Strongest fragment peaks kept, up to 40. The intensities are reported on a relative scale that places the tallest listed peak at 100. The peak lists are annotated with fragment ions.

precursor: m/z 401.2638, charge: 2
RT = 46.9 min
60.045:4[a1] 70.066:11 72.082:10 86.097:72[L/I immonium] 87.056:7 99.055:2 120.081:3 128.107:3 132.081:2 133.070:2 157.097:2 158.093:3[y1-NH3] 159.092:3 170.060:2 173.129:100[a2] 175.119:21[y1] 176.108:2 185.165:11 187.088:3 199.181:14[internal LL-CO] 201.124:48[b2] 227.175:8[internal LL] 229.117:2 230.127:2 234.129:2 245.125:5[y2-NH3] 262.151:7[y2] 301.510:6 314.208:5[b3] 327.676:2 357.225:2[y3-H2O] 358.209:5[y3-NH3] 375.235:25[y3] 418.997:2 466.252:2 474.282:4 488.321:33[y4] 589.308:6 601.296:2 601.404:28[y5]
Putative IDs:
1. SLLLLSR (prob. 99%)
Molecular formula: C36H68N10O10
Error: +1.3 ppm
Matched intensity: 80%
Backbone bonds with an ion: 5 of 6
Measured neutral mass: 800.513 Da
Order not fixed by the main ion series: S1-L2

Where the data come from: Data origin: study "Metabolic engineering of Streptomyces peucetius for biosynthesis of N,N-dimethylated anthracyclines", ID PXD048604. Taxonomy: Streptomyces peucetius subsp. caesius. Proteolysis was carried out with trypsin. The measurements used Q Exactive HF as the mass spectrometer and HCD for fragmentation.